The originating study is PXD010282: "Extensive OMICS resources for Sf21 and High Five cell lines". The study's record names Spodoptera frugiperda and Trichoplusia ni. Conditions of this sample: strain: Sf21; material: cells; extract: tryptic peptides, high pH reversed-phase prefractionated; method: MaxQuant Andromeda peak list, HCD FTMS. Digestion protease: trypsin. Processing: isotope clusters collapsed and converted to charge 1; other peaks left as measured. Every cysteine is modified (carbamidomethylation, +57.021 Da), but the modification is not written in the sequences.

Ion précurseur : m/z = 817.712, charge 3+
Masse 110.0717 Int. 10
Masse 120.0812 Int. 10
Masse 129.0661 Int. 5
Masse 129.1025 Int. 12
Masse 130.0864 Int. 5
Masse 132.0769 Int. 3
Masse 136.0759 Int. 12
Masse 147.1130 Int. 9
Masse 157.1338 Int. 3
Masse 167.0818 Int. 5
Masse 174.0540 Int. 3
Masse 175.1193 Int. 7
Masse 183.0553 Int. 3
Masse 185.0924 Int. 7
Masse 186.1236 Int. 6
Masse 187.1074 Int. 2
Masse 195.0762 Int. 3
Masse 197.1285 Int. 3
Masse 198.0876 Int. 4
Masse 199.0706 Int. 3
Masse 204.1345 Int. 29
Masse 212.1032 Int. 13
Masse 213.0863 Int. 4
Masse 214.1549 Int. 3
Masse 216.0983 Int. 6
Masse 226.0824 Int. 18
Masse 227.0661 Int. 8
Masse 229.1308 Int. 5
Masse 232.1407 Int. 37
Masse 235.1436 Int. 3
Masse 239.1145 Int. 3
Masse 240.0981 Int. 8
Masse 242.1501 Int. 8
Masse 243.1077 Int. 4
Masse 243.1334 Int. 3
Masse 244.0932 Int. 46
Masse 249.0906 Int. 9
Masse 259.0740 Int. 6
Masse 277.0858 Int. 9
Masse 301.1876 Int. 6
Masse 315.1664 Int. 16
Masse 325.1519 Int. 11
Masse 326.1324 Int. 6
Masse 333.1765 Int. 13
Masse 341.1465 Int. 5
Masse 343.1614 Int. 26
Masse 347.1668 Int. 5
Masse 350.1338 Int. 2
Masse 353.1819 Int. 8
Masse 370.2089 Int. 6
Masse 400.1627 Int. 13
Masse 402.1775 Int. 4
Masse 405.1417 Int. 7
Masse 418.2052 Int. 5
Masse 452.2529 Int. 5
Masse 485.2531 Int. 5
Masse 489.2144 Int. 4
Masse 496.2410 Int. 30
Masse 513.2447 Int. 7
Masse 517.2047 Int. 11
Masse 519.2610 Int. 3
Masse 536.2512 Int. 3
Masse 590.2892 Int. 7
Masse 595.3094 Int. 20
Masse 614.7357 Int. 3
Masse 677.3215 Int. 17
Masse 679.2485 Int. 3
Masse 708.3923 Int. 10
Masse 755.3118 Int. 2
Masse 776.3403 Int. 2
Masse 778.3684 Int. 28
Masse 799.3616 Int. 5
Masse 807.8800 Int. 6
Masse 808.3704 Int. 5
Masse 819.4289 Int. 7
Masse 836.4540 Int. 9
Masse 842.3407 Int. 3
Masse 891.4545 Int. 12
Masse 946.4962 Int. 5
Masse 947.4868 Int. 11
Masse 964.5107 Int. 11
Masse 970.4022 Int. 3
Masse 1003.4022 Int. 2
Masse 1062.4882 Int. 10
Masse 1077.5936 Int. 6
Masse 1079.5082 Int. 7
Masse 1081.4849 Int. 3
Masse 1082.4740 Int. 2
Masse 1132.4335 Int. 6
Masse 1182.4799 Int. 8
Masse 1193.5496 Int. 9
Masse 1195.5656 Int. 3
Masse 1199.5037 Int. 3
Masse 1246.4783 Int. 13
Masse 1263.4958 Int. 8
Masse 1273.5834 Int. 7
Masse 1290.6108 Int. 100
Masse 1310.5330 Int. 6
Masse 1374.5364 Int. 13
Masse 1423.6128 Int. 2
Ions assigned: {"y1 +K": 147.1130, "y2 +G": 204.1345, "y3 +E": 333.1765, "y4 +Y": 496.2410, "y5 +V": 595.3094, "y6 +I": 708.3923, "y7 +Q": 836.4540, "y8 +Q": 964.5107, "y9 +L": 1077.5936, "b2 +M[Oxidation]E": 277.0858, "b3 +Q": 405.1417, "b9": 1003.4022, "b10 +E": 1132.4335, "b11 +N": 1246.4783, "b12 +Q": 1374.5364, "y1-18": 129.1025, "y1-17": 130.0864, "y2-18": 186.1236, "y2-17": 187.1074, "y3-18": 315.1664, "y7-17": 819.4289, "y8-18": 946.4962, "y8-17": 947.4868, "y19-17^2": 1079.5082, "b2-64": 213.0863, "b2-18": 259.0740, "b3-64": 341.1465, "b11-64": 1182.4799, "b11-18^2": 614.7357, "b12-64": 1310.5330, "a2": 249.0906, "int GYE": 350.1338, "int QLQ": 370.2089, "H immonium": 110.0717, "Y immonium": 136.0759}
Possible sequences: {"M[Oxidation]EQSGPHGYENQLQQIVYEGK": 0.99}
Mods: oxidation on M1 | Chemical formula: C105H159N29O37S | Share of listed intensity explained: 36% | From protein: SFRICE_013094 (LOC118267753, A0A2H1WX02) | Observed mass: 2450.114 Da | Order taken from the database: M1-E2, S4-Y9